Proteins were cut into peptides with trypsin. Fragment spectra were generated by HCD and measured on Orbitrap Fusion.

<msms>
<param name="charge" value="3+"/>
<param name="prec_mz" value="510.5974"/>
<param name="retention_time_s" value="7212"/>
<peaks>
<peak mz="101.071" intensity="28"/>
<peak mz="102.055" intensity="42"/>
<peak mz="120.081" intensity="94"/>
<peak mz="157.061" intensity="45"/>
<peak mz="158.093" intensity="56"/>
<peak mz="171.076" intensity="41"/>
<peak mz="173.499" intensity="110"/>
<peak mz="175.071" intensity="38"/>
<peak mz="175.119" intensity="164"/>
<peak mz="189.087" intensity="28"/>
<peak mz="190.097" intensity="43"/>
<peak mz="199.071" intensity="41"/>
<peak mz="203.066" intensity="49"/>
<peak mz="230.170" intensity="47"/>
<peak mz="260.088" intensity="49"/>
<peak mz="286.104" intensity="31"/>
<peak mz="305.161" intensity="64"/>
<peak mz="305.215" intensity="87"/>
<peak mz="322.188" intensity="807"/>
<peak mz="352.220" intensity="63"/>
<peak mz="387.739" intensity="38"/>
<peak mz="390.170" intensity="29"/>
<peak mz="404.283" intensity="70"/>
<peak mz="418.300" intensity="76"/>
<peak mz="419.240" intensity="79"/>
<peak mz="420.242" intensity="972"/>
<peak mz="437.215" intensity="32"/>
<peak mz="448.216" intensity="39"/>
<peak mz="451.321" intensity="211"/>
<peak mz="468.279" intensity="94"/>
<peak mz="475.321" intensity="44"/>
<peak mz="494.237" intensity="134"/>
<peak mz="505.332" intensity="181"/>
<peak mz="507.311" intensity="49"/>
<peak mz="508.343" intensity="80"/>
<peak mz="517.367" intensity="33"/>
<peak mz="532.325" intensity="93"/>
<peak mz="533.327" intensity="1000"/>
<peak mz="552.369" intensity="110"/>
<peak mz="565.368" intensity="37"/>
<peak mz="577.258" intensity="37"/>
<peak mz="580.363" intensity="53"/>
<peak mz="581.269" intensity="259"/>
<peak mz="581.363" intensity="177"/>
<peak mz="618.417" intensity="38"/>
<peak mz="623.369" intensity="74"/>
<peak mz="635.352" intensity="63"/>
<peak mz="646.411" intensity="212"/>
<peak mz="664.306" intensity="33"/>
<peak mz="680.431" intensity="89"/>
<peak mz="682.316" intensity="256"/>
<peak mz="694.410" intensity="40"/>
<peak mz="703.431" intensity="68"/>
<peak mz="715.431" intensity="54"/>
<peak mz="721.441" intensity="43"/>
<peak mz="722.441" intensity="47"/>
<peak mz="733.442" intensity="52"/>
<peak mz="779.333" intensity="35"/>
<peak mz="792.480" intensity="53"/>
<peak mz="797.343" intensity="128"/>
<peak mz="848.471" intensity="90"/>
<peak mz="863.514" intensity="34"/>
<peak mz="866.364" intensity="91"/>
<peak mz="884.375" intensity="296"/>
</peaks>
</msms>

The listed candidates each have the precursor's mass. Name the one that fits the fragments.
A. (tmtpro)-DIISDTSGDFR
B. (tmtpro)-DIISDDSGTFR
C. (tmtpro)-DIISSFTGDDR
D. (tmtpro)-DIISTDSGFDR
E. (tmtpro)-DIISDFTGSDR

Best fit: A

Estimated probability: 0.99
Annotated peaks:
y1 175.12
y2 322.19
y3 437.22
y4 494.24
y5 581.27
y6 682.32
y7 797.34
y8 884.38
b1 420.24
b2 533.33
b3 646.41
b4 733.44
b5 848.47
y1-NH3 158.09
y2-NH3 305.16
y6-H2O 664.31
y7-H2O 779.33
y7-H2O²⁺ 390.17
y8-H2O 866.36
b4-H2O 715.43
a2 505.33
a3 618.42
internal-TS-H2O 171.08
internal-SD-CO 175.07
internal-TS 189.09
internal-SD 203.07
internal-SGD 260.09
immonium F 120.08
intact tag 305.22